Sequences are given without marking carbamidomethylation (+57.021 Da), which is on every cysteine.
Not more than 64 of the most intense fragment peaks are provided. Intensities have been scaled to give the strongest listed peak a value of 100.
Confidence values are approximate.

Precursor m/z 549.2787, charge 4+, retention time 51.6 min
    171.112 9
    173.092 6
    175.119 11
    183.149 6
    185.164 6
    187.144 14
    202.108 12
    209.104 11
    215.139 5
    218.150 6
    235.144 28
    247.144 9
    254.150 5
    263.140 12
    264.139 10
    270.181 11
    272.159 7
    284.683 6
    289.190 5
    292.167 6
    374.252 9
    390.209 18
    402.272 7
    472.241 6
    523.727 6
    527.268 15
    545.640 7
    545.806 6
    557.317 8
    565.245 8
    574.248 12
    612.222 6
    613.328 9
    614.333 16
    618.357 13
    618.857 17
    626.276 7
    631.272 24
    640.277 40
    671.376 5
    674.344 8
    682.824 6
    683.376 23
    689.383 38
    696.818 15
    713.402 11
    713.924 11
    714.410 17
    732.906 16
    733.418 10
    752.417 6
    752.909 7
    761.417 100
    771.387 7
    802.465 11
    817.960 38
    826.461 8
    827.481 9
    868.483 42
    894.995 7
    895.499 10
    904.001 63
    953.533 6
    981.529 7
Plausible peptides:
  HAQCDLHTTTNILATDLAAK, 90%
Modifications: only the fixed ones | Chemical formula: C92H152N28O32S | Precursor error: +0.4 ppm | Intensity explained: 24% | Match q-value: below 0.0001 | Taxon: Ectocarpus siliculosus | Measured neutral mass: 2193.086 Da
Ion assignments: b2 209.104, y2 218.150, y3-NH3 272.159, y3 289.190, y4 402.272, b9-H2O²⁺ 523.727, y11-NH3²⁺ 557.317, b10-H2O²⁺ 574.248, b5 612.222, y6 618.357, b11-H2O²⁺ 631.272, b11²⁺ 640.277, y7-H2O 671.376, y7 689.383, b12²⁺ 696.818, y8 802.465
Likely interfering peptide: KYVATLGVEVRPLPFHTNR, 4+, precursor 550.06. Ions: y1 175.119, b2 292.167, y3 390.209, y4 527.268, y6 771.387, y8 981.529

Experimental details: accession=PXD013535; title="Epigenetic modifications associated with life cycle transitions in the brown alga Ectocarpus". Species: Ectocarpus siliculosus. Recorded for this sample: strain: Ec32; material: histones from isolated nuclei; extract: acid-extracted histones, SDS-PAGE gel band, protease digest. Digest: trypsin. MS instrument: Q Exactive HF-X | fragmentation: HCD.